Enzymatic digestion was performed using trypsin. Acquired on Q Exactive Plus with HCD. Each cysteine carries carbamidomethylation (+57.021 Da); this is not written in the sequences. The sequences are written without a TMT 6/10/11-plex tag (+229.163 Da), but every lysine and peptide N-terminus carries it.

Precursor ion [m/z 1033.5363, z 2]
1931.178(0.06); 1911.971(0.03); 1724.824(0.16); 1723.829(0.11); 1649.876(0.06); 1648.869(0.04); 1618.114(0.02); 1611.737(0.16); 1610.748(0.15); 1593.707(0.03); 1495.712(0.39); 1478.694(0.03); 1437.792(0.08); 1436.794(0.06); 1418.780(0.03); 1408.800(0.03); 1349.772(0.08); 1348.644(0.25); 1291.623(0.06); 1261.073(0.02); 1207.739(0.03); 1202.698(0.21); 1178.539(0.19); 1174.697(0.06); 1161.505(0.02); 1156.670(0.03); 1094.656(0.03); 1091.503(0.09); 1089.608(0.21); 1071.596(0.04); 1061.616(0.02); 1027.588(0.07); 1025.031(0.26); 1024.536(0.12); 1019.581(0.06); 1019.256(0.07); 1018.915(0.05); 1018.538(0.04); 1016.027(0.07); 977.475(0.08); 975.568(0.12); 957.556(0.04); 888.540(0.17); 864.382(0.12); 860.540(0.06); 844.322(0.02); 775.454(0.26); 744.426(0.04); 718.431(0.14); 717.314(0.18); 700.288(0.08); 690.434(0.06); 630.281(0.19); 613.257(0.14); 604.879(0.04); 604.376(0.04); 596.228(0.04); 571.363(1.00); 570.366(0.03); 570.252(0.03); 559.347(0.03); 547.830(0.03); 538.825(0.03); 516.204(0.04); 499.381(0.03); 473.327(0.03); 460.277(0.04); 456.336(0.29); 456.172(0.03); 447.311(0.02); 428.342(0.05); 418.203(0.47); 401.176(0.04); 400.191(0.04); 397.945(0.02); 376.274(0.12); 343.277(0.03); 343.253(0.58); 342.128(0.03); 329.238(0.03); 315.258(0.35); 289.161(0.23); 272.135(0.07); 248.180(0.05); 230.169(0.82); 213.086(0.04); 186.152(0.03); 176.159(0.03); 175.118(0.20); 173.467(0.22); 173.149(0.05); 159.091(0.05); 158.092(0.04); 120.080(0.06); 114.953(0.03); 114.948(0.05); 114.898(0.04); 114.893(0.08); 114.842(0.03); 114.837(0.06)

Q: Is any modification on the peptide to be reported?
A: Nope.

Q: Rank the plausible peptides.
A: IIDFGLSNLFSPDENR
Estimated probability: 99%
Other possibilities: nothing close

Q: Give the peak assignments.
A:
* 120.080 = immonium F
* 158.092 = y1-NH3
* 175.118 = y1
* 213.086 = int. PD
* 230.169 = intact tag
* 272.135 = y2-NH3
* 289.161 = y2
* 315.258 = a1
* 342.128 = int. PDE
* 343.253 = b1
* 400.191 = y3-H2O
* 401.176 = y3-NH3
* 418.203 = y3
* 428.342 = a2
* 456.172 = int. PDEN
* 456.336 = b2
* 516.204 = y4-NH3
* 571.363 = b3
* 613.257 = y5-NH3
* 630.281 = y5
* 690.434 = a4
* 700.288 = y6-NH3
* 717.314 = y6
* 718.431 = b4
* 775.454 = b5
* 860.540 = a6
* 864.382 = y7
* 888.540 = b6
* 957.556 = b7-H2O
* 975.568 = b7
* 1024.536 = precursor-H2O++
* 1025.031 = precursor-NH3++
* 1061.616 = a8
* 1071.596 = b8-H2O
* 1089.608 = b8
* 1091.503 = y9
* 1161.505 = y10-NH3
* 1174.697 = a9
* 1178.539 = y10
* 1202.698 = b9
* 1291.623 = y11
* 1348.644 = y12
* 1349.772 = b10
* 1408.800 = a11
* 1418.780 = b11-H2O
* 1436.794 = b11
* 1437.792 = b11 isotope
* 1478.694 = y13-NH3
* 1495.712 = y13
* 1593.707 = y14-NH3
* 1610.748 = y14
* 1648.869 = b13
* 1649.876 = b13 isotope
* 1723.829 = y15
* 1724.824 = y15 isotope

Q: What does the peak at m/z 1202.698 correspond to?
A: The peak at m/z 1202.698 is b9: the first 9 residues (IIDFGLSNL), charge 1+.